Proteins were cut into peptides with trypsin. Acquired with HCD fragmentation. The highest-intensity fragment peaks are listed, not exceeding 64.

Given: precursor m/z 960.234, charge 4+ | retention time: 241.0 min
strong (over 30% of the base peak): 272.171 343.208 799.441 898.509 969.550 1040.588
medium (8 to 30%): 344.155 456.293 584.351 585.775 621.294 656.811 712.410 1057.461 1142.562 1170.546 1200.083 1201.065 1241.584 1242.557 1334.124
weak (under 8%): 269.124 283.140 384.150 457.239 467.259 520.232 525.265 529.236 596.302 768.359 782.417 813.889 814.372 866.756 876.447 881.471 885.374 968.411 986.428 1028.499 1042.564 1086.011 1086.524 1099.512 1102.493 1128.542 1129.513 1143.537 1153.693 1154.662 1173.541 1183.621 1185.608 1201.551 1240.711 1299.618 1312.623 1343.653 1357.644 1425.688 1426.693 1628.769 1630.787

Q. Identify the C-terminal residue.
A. Arginine (R).

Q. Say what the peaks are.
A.
y2 +PR: 272.171
y3 +A: 343.208
y4 +L: 456.293
y5 +Q: 584.351
y6 +Q: 712.410
y7 +S: 799.441
y8 +V: 898.509
y9 +A: 969.550
y10 +A: 1040.588
y12 +SL: 1240.711
b5: 467.259
b6 +E: 596.302
b8 +C(cam)E: 885.374
b9 +T: 986.428
b10 +A: 1057.461
b11 +I: 1170.546
b12 +A: 1241.584
b13 +A: 1312.623
b14 +L: 1425.688
b19^2+: 1028.499
b20^2+ +D: 1086.011
b21^2+ +L: 1142.562
b22^2+ +D: 1200.083
b24^2+ +QA: 1299.618
y7-17: 782.417
y8-17: 881.471
b9-18: 968.411
b25-18^2+: 1334.124
b27-17^2+: 1426.693
internal PGQ: 283.140
internal SQQ: 344.155
internal SQQL: 457.239
internal PGQLE: 525.265

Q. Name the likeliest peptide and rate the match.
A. APGQLEC(cam)ETAIAALNSC(cam)LRDLDQASLAAVSQQLAPR
How sure: 0.98

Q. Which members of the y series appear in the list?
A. y2, y3, y4, y5, y6, y7, y8, y9, y10 and y12.